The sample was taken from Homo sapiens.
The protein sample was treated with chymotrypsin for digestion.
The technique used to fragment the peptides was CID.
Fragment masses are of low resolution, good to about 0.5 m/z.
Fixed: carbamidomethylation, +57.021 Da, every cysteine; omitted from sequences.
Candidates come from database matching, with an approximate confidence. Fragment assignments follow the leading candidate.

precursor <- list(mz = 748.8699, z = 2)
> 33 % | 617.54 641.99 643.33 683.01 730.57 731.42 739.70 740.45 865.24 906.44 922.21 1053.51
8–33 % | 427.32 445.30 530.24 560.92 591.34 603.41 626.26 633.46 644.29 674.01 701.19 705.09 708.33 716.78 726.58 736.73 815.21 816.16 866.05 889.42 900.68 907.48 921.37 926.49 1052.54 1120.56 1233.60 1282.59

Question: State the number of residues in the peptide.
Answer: The peptide is 13 residues long.

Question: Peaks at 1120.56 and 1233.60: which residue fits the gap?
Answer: A residue mass of 113.08, that of leucine or isoleucine (L/I), matches the observed gap of 113.04.

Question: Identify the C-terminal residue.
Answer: The residue is asparagine (N).

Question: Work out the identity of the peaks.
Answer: [(708.33, "y6+"), (906.44, "y8+ +PT"), (1053.51, "y9+ +F"), (1282.59, "y11+ +TQ"), (641.99, "y11++"), (591.34, "b5+"), (926.49, "b8+ +PTH"), (1120.56, "b10+ +GH"), (560.92, "b10++"), (1233.60, "b11+ +I"), (617.54, "b11++"), (683.01, "b12++ +M"), (889.42, "y8-NH3+"), (427.32, "b4-NH3+"), (739.70, "prec-H2O++"), (907.48, "y8+ isotope")]

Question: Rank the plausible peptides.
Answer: TITQFPTHGHIMN
Certainty: high
Not ruled out: none

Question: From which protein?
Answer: FRAS1-related extracellular matrix protein 2 (FREM2, Q5SZK8), residues 1228 to 1240.

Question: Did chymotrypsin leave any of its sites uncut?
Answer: None present.

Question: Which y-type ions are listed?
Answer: y6, y8, y9 and y11.

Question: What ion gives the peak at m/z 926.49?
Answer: The signal at m/z 926.49 corresponds to b8+, namely the first 8 residues (TITQFPTH), charge 1+.